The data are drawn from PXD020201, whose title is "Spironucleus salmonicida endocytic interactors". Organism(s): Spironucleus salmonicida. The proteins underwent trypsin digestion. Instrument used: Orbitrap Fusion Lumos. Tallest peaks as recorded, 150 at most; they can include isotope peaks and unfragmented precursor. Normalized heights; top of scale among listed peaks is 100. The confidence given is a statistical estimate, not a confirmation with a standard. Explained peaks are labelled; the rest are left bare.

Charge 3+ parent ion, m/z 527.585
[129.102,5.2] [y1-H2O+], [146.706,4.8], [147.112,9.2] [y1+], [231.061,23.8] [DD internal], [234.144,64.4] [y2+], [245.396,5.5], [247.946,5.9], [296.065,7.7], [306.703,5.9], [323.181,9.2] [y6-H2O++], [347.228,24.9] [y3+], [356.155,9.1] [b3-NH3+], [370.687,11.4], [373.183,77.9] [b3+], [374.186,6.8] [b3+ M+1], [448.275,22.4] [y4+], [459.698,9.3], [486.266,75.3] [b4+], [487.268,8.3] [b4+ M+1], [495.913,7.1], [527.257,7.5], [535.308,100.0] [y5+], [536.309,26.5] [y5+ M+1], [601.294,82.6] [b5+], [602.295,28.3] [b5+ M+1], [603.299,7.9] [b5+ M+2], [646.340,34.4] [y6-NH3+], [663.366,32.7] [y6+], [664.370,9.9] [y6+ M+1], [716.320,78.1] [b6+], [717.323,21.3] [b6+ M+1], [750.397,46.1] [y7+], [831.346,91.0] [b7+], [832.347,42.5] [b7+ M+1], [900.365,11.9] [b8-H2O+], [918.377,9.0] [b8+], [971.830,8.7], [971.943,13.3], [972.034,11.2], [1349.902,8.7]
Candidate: RTDLDDDSQSTISK
Probability correct: 99%
Chemical formula: C62H105N19O29
Protein: MORN repeat-containing protein (SS50377_15451, V6LV71)
Residues: 661-674
Protein's organism: Spironucleus salmonicida
Neutral mass: 1579.733 Da